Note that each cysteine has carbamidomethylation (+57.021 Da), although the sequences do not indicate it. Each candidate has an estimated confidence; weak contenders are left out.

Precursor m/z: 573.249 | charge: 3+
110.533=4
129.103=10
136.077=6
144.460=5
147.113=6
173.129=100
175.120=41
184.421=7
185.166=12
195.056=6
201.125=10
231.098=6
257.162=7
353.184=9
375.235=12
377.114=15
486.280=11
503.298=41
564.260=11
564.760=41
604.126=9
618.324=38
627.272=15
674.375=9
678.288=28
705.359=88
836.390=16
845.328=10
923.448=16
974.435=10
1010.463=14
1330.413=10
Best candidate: SINDMM(ox)SSMSDQTVR
Confidence: tentative
Alternatives: SINDM(ox)MSSMSDQTVR [tentative]
Precursor neutral mass: 1716.725 Da
Matched peaks (best match): [(175.120, "y_1"), (375.235, "y_3"), (503.298, "y_4"), (618.324, "y_5"), (705.359, "y_6"), (353.184, "y_6^2+"), (836.390, "y_7"), (1010.463, "y_9"), (201.125, "b_2"), (257.162, "y_2-NH3"), (173.129, "a_2")]

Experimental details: Species sampled: Homo sapiens. Digest: trypsin. These are HCD spectra.